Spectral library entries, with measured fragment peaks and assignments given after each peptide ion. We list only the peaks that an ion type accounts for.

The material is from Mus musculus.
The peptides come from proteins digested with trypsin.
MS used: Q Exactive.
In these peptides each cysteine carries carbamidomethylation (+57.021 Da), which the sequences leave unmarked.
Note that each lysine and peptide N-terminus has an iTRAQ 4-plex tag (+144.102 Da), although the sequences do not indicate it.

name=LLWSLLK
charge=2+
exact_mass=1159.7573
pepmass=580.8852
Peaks
291.21[100%] y1
604.41[90%] y4
404.30[79%] y2
790.50[70%] y5
258.19[62%] b1
145.11[58%] tag ion
903.58[49%] y6
371.28[39%] b2
517.38[39%] y3
230.20[27%] a1
557.36[18%] b3
529.36[18%] a3
626.38[17%] b4-H2O
369.19[16%] int. LWS-H2O
644.39[12%] b4
387.20[10%] int. LWS
739.46[10%] b5-H2O
159.09[9%] Imm-W
500.29[6%] int. LWSL
586.41[6%] y4-H2O
300.17[6%] int. LW
343.28[5%] a2
772.48[5%] y5-H2O
274.12[5%] int. WS
757.47[4%] b5
256.11[4%] int. WS-H2O
Est. probability: 0.99

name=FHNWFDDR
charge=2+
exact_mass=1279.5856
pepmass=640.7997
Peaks
290.15[100%] y2
175.12[77%] y1
145.11[45%] tag ion
989.42[35%] y7
852.36[31%] y6
110.07[23%] Imm-H
738.32[20%] y5
252.11[19%] int. HN
543.28[16%] b3
292.18[15%] b1
835.34[12%] y6-NH3
273.12[11%] y2-NH3
552.24[10%] y4
158.09[9%] y1-NH3
273.14[9%] int. NW-CO
264.18[9%] a1
301.13[8%] int. NW
429.24[8%] b2
405.17[8%] y3
120.08[7%] Imm-F
159.09[7%] Imm-W
Est. probability: 0.99

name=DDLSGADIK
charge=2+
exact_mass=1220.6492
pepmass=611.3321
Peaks
404.30[100%] y2
375.16[85%] b2
291.21[59%] y1
818.36[37%] b7
734.42[27%] y6
260.14[23%] b1
488.25[23%] b3
647.39[16%] y5
847.50[14%] y7
145.11[11%] tag ion
632.30[11%] b5
519.33[11%] y3
557.27[10%] b4-H2O
575.28[9%] b4
962.53[8%] y8
703.34[8%] b6
460.25[8%] a3
331.12[7%] int. SGAD
590.36[4%] y4
614.29[4%] b5-H2O
602.33[3%] prec-H2O²⁺
547.28[3%] a4
931.45[3%] b8
800.35[3%] b7-H2O
716.41[2%] y6-H2O
Est. probability: 0.99

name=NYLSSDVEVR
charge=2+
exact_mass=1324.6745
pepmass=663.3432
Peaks
274.19[100%] y2
502.30[79%] y4
175.12[68%] y1
791.39[65%] y7
259.15[62%] b1
1067.54[54%] y9
904.47[44%] y8
422.21[41%] b2
824.39[41%] b6
145.11[34%] tag ion
535.30[20%] b3
394.22[18%] a2
257.16[17%] y2-NH3
158.09[15%] y1-NH3
507.30[15%] a3
704.36[15%] y6
231.16[13%] a1
136.08[10%] Imm-Y
923.46[9%] b7
1052.50[8%] b8
229.12[8%] int. VE
604.32[7%] b4-H2O
617.33[7%] y5
622.33[7%] b4
290.10[6%] int. SSD
403.23[6%] y3
Est. probability: 0.99

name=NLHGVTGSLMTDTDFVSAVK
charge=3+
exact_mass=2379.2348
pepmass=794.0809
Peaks
291.21[100%] y1
446.74[94%] b8-H2O²⁺
548.35[87%] y4
390.28[52%] y2
892.48[43%] b8-H2O
455.75[40%] b8²⁺
665.39[36%] b5
566.32[35%] b4
461.32[31%] y3
509.30[30%] b3
647.42[29%] y5
283.66[24%] b4²⁺
120.08[22%] Imm-F
412.23[22%] b7²⁺
145.11[21%] tag ion
503.28[21%] b9-H2O²⁺
1005.56[21%] b9-H2O
217.08[20%] int. TD
372.24[19%] b2
910.49[18%] b8
333.20[18%] b5²⁺
481.30[18%] a3
110.07[15%] Imm-H
383.72[12%] b6²⁺
748.42[12%] b6-H2O
637.39[12%] a5
1023.57[11%] b9
374.71[11%] b6-H2O²⁺
512.29[11%] b9²⁺
823.46[11%] b7
259.15[10%] b1
403.23[9%] b7-H2O²⁺
104.05[9%] Imm-M
Est. probability: 0.99